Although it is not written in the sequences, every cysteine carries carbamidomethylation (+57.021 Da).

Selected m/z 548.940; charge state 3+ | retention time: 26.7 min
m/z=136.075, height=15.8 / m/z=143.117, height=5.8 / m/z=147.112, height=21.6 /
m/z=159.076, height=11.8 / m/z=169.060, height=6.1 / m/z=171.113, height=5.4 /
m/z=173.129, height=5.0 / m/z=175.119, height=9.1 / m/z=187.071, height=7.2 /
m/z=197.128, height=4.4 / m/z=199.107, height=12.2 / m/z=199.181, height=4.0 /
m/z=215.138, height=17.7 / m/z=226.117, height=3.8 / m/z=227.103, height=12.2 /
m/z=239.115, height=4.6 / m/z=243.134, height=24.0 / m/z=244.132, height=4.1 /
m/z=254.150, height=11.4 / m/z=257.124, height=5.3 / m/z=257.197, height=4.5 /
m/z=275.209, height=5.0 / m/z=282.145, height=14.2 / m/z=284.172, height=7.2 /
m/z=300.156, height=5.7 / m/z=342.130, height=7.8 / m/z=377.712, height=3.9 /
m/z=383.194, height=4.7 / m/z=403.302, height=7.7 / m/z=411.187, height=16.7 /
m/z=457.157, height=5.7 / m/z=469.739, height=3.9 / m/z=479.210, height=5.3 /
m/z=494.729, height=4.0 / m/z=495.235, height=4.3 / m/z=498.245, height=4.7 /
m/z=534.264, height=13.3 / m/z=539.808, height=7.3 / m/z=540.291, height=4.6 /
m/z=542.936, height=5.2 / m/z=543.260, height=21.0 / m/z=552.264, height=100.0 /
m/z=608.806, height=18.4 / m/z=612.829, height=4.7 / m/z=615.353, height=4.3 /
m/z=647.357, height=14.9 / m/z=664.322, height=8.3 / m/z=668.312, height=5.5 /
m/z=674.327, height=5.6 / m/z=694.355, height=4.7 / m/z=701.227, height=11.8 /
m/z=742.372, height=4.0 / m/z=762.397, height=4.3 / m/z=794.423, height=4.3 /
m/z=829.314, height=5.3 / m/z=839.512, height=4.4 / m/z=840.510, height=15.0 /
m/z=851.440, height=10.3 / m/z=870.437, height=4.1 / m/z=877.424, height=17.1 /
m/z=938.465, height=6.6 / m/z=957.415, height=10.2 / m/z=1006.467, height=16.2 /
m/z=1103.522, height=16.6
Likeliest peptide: EGLELPEDEDDKKK
Reliability: 99%
PTMs: none
Molecular formula: C69H113N17O29
Calculated monoisotopic mass: 1643.7890 Da
Share of listed intensity explained: 64%
Backbone bonds with an ion: 10 of 13
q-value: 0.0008
Observed mass: 1643.798 Da
Annotated peaks: 147.112 = y1, 275.209 = y2, 403.302 = y3, 762.397 = y6, 877.424 = y7, 1006.467 = y8, 1103.522 = y9, 552.264 = y9²⁺, 608.806 = y10²⁺, 187.071 = b2, 300.156 = b3, 257.197 = y2-H2O, 494.729 = y8-H2O²⁺, 664.322 = y11-H2O²⁺, 169.060 = b2-H2O, 282.145 = b3-H2O, 411.187 = b4-H2O, 159.076 = a2, 542.936 = p-H2O³⁺, 543.260 = p-NH3³⁺, 143.117 = GL-CO internal, 171.113 = GL internal, 199.107 = PE-CO internal, 215.138 = LE-CO internal, 227.103 = PE internal, 243.134 = LE internal, 342.130 = PED internal, 701.227 = PEDEDD internal, 495.235 = y8-H2O²⁺+i

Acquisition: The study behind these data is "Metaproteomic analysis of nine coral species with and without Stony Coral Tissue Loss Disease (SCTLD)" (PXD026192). Sample details: organism: Meandrina meandrites; material: coral nubbin (tissue with skeleton). Digestion of the proteins employed trypsin. The mass spectrometer was Orbitrap Fusion Lumos.